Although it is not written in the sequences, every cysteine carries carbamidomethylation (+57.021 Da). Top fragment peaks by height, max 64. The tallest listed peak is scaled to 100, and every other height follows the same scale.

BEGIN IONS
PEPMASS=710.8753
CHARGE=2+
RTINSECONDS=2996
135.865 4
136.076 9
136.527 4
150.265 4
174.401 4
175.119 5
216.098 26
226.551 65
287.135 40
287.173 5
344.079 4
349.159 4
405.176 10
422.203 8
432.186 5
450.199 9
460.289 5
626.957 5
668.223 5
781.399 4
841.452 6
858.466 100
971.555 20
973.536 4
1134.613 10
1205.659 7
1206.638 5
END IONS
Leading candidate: TNAYLPATEVSVR (99%)
Mods: none; Formula: C62H101N17O21; Precursor error: +0.2 ppm; Share of listed intensity explained: 67%; Backbone bonds with an ion: 6 of 12; From protein: O-methyltransferase family 3 protein (FOMPIDRAFT_1021124, S8FY16); Location: 10-22; Neutral mass: 1419.736 Da; Residues whose order the peaks leave open: T1-N2, P6-E9, V10-V12
Fragment ions:
- 175.119: y1
- 460.289: y4
- 858.466: y8
- 971.555: y9
- 1134.613: y10
- 1205.659: y11
- 216.098: b2
- 287.135: b3
- 450.199: b4
- 841.452: y8-NH3
- 432.186: b4-H2O
- 422.203: a4
- 136.076: immonium Y

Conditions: The material is from Fomitopsis pinicola. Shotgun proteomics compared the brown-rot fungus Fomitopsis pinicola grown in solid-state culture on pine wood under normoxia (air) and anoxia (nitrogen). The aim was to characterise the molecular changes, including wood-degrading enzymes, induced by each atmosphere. Protease used: trypsin. What were the spectra measured on? Orbitrap Exploris 480.